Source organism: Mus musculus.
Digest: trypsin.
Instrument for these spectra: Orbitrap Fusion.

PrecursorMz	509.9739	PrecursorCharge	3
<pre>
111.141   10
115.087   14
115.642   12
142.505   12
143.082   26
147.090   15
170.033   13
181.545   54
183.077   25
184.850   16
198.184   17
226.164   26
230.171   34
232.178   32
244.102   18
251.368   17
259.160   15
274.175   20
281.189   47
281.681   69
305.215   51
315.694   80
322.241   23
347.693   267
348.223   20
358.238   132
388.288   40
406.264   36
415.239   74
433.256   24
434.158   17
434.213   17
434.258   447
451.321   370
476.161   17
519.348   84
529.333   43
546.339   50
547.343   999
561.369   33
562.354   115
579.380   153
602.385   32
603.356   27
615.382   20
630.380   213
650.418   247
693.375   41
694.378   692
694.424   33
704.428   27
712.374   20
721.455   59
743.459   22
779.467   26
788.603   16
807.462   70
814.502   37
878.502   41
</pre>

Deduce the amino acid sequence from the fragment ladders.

At charge 3+, a precursor m/z of 509.9739 gives a neutral mass of 1526.900 Da.

From the C-terminus, the y series, with water plus one proton (19.018) as its origin:
y1 451.321: +432.303 = K(+304.21)
y2 579.380: +128.059 = Q
y3 650.418: +71.038 = A
y4 721.455: +71.037 = A
Taking the last y ion from MH+ leaves 806.45 = an unassigned stretch

b ladder, read from the N-terminal end, beginning with a proton (1.007):
b1 434.258: +433.251 = E with the terminal +304.21
b2 547.343: +113.085 = L/I
b3 694.378: +147.035 = M(+15.99)
b4 807.462: +113.084 = L/I
b5 878.502: +71.040 = A
Remainder from the last b ion to MH+ minus water: 631.39 = an unassigned stretch

Assigned peptide [+304.2071]-EIM[+15.9949]IAAQK[+304.2071], theoretical mass 1526.899 Da. Caveat: nothing in these steps tells L from I.

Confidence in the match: very strong, 99%
What each peak is: 115.09 (int(AA-CO)); 143.08 (int(AA)); 226.16 (y1++); 281.68 (y2-NH3++); 305.22 (tag ion); 406.26 (a1+); 434.26 (b1+); 451.32 (y1+); 519.35 (a2+); 529.33 (b2-H2O+); 547.34 (b2+); 561.37 (y2-H2O+); 562.35 (y2-NH3+); 579.38 (y2+); 630.38 (b3-CH4SO+); 650.42 (y3+); 694.38 (b3+); 704.43 (y4-NH3+); 721.46 (y4+); 779.47 (a4+); 807.46 (b4+); 814.50 (b5-CH4SO+); 878.50 (b5+)